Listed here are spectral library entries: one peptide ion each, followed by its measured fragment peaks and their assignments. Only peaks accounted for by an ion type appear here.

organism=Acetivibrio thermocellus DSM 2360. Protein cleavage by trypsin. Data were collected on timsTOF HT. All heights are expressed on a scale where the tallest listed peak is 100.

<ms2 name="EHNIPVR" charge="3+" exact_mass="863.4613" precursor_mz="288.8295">
<peak_mz>197.128 249.098 252.108 257.161 267.109 274.187 353.228 354.214 363.140 364.125 371.240 381.151 494.234</peak_mz>
<ab>2 41 6 11 53 39 8 17 33 11 100 58 2</ab>
<ion>"int(PV)" "b2-H2O" "int(HN)" "y2-NH3" "b2" "y2" "y3-H2O" "y3-NH3" "b3-H2O" "b3-NH3" "y3" "b3" "b4"</ion>
</ms2>
Chance of being right: 95%